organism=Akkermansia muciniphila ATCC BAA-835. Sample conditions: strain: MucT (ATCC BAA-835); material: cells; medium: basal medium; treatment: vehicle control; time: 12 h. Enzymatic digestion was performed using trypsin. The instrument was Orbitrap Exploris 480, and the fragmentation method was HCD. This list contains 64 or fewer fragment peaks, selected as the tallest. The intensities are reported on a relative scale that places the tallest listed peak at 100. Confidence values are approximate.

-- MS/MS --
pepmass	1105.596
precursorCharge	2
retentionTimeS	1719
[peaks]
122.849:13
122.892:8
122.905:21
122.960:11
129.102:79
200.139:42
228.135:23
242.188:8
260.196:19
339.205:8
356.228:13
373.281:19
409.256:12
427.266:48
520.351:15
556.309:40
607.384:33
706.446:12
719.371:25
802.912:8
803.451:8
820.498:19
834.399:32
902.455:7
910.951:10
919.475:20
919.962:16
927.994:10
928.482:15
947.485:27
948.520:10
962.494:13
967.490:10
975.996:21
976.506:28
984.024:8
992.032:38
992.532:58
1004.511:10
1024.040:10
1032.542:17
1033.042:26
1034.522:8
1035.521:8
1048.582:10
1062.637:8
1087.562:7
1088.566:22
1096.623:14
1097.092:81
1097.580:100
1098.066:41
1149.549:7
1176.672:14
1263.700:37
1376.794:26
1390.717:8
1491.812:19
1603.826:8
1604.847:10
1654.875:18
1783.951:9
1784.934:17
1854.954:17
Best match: NLKAEYDLSNNKNVSFILK [almost certain]
Formula: C99H160N26O31 | Monoisotopic mass: 2209.1743 Da | Matched intensity: 72% | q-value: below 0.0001 | Measured neutral mass: 2209.177 Da
Marked peaks: 129.102 y1-H2O; 200.139 a2; 228.135 b2; 242.188 y2-H2O; 260.196 y2; 339.205 b3-NH3; 356.228 b3; 373.281 y3; 409.256 b4-H2O; 427.266 b4; 520.351 y4; 556.309 b5; 607.384 y5; 706.446 y6; 719.371 b6; 803.451 y7-NH3; 820.498 y7; 834.399 b7; 910.951 b16-NH3^2+; 919.475 b16^2+; 927.994 y16^2+; 947.485 b8; 967.490 b17-NH3^2+; 975.996 b17^2+; 992.032 y17^2+; 992.532 y17^2+ iso1; 1024.040 b18-NH3^2+; 1032.542 b18^2+; 1033.042 b18^2+ iso1; 1034.522 b9; 1035.521 b9 iso1; 1048.582 y18^2+; 1062.637 y9; 1097.092 prec-NH3^2+; 1176.672 y10; 1263.700 y11; 1376.794 y12; 1390.717 b12; 1491.812 y13; 1603.826 b14; 1654.875 y14; 1783.951 y15; 1854.954 y16